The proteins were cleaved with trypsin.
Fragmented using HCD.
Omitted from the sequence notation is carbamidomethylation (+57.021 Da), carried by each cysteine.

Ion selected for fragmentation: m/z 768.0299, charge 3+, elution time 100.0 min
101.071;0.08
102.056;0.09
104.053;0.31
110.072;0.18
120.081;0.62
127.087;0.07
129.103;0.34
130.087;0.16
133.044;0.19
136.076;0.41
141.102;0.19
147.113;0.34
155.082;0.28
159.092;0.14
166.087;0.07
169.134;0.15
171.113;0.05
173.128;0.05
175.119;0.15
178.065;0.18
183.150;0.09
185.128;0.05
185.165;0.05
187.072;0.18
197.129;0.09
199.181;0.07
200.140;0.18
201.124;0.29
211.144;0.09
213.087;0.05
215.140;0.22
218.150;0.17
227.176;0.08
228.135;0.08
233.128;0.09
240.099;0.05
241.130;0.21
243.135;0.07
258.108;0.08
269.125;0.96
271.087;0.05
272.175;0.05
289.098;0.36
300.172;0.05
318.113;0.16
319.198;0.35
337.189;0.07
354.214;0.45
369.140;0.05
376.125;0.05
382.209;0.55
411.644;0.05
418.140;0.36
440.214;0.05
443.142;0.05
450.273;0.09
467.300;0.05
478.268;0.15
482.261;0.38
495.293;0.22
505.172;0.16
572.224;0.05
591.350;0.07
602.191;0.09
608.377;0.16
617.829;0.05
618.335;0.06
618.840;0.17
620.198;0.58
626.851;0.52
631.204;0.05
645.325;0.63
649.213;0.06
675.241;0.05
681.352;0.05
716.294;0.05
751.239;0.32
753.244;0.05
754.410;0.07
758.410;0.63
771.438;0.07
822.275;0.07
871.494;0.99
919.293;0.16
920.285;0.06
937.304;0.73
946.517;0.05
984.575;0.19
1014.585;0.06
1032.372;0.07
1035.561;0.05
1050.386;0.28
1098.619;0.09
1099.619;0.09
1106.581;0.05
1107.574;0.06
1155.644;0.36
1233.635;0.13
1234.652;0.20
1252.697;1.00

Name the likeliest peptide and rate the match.
CQESDMADLPGNILLYYTAK (near certain, 99%)

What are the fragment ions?
y11 1252.70; y7 871.49; internal PGN 269.13; b8 937.30; y5 645.33; y6 758.41; b5 620.20; internal LPGN 382.21; y11 2+ 626.85; Imm-Y 136.08; y4 482.26; b2 289.10; b3 418.14; y10 1155.64; y3 319.20; y1 147.11; y1-H2O 129.10; b6 751.24; Imm-M 104.05; y2-NH3 201.12; internal PG 155.08; b9 1050.39; internal PGNIL 495.29; y8 984.58; a1 133.04; y2-H2O 200.14; internal AD 187.07; y2 218.15; internal PGNILL 608.38; internal DMA 318.11; y1-NH3 130.09; b8-H2O 919.29; b4 505.17; internal LP 211.14; y9 M+1 1099.62; Imm-E 102.06; y9 1098.62; b5-H2O 602.19; internal LP-CO 183.15; internal NI 228.14; internal QE 258.11; internal IL 227.18; Imm-Q 101.07; b9-H2O 1032.37; internal PG-CO 127.09; internal IL-CO 199.18; b7 822.28; y11-NH3 2+ 618.34; b8-NH3 920.29; internal QE-H2O 240.10; b2-H2O 271.09

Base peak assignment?
The ion y11 accounts for m/z 1252.697: the last 11 residues (PGNILLYYTAK), charge 1+.

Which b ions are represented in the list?
b2, b3, b4, b5, b6, b7, b8 and b9.

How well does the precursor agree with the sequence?
Referenced to the computed m/z of 768.0292, the error is +0.9 ppm.

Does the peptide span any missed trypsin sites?
Zero missed sites.